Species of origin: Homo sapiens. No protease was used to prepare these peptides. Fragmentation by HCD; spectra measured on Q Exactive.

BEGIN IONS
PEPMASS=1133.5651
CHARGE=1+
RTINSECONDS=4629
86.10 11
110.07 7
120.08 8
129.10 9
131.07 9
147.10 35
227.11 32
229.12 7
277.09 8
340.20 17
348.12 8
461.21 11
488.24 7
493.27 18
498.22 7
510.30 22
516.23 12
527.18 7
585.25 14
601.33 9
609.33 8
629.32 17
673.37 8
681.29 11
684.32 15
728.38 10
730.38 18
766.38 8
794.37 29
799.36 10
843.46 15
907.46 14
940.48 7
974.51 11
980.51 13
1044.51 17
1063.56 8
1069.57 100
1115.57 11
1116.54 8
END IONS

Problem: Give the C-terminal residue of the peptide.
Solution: A = alanine.

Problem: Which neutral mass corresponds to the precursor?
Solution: 1132.558 Da, found by subtracting 1.00728 from the m/z and multiplying the difference by 1.

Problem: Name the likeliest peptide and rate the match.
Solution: AEM[+15.9949]LYGLIHA, 99%

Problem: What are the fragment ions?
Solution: 86.10 (imm. L/I); 110.07 (imm. H); 227.11 (y2); 340.20 (y3); 348.12 (b3); 461.21 (b4); 510.30 (y5); 673.37 (y6); 681.29 (b6); 730.38 (b7-CH4SO); 766.38 (a7); 794.37 (b7); 843.46 (b8-CH4SO); 907.46 (b8); 980.51 (b9-CH4SO); 1044.51 (b9); 1069.57 (parent-CH4SO); 1116.54 (parent-NH3)

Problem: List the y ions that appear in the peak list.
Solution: y2, y3, y5 and y6.

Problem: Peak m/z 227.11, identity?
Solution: That's y2 at m/z 227.11, in other words the last 2 residues (HA), charge 1+.

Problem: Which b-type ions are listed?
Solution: b3, b4, b6, b7, b8 and b9.

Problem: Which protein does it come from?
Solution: Casein kinase II subunit beta (CSNK2B, P67870), residues 76 to 85.